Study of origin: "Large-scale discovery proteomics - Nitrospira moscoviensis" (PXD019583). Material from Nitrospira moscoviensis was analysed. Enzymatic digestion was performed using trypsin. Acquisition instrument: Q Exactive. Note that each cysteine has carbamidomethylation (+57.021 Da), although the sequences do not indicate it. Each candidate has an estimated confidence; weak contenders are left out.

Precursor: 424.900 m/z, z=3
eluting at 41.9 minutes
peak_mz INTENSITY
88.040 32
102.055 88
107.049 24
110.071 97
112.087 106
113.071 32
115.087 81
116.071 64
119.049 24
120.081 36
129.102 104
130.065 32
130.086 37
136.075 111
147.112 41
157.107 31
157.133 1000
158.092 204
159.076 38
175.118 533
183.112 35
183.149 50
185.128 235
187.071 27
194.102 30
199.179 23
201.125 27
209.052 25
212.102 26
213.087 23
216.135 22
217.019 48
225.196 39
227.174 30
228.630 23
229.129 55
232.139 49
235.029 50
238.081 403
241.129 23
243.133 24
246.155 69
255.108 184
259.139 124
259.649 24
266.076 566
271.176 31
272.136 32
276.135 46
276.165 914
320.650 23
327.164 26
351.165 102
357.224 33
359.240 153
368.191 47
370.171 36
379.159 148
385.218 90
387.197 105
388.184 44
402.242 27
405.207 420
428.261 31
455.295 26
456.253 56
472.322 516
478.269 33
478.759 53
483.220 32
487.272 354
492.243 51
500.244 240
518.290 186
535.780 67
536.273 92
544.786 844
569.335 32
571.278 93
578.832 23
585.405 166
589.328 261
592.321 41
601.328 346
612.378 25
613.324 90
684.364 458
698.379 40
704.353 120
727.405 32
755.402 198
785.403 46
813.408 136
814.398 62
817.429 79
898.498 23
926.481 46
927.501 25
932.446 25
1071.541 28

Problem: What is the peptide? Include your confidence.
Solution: ALDRLDALETR (99%)

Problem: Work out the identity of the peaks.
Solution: y1 = 175.118, y2 = 276.165, y3 = 405.207, y4 = 518.290, y4++ = 259.649, y5 = 589.328, y6 = 704.353, y8++ = 487.272, y9++ = 544.786, y10++ = 601.328, b2 = 185.128, b4 = 456.253, b4++ = 228.630, b5 = 569.335, b6 = 684.364, b7 = 755.402, y1-H2O = 157.107, y1-NH3 = 158.092, y2-NH3 = 259.139, y3-H2O = 387.197, y3-NH3 = 388.184, y3-H2O++ = 194.102, y8-H2O++ = 478.269, y8-NH3++ = 478.759, y9-NH3 = 1071.541, y9-H2O++ = 535.780, y9-NH3++ = 536.273, y10-H2O++ = 592.321, a2 = 157.133, a4 = 428.261, a7 = 727.405, internal DA-CO = 159.076, internal DA = 187.071, internal LE = 243.133, internal DR = 272.136, internal LDR = 385.218, internal DRLD = 500.244, imm(D) = 88.040, imm(E) = 102.055, imm(R-NH3) = 112.087

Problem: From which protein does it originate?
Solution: Putative Cell division protein ZapB (NITMOv2_4173, A0A0K2GHV9), residues 2 to 12.

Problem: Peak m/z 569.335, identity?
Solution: It is b5 at m/z 569.335: the first 5 residues (ALDRL), charge 1+.

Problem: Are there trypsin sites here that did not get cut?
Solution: 1 found, after R4.

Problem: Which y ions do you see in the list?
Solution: y1, y2, y3, y4, y5, y6, y8, y9 and y10.